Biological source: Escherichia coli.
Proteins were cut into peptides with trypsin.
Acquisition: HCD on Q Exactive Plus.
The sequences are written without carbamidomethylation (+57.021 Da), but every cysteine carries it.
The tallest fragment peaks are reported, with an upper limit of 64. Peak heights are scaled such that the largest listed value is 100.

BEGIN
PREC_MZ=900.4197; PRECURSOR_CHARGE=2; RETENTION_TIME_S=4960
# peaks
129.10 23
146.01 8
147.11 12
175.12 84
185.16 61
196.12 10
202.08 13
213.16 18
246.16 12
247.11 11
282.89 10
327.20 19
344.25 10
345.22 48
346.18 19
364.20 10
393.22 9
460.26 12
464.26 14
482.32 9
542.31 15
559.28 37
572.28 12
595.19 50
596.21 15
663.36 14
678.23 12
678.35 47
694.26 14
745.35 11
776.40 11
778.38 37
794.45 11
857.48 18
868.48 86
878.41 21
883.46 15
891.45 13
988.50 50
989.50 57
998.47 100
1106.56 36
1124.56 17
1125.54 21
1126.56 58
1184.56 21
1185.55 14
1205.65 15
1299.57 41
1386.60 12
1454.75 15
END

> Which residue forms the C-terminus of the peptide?
Arginine, symbol R.

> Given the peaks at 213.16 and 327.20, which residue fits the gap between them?
Observed difference: 114.04. Matching residue: asparagine (N). Residue mass: 114.04.

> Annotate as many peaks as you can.
ion	m/z
y1 +R	175.12
y2 +A	246.16
y3 +F	393.22
y4 +A	464.26
y6 +AQ	663.36
y7 +D	778.38
y9 +GY	998.47
y10 +W	1184.56
y11 +D	1299.57
y12 +S	1386.60
b2 +LV	213.16
b3 +N	327.20
a2	185.16

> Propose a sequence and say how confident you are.
LVNSSDWGYDAQAFAR - very strong, 99%

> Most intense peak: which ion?
m/z 998.47 is due to y9, that is, the last 9 residues (GYDAQAFAR), charge 1+.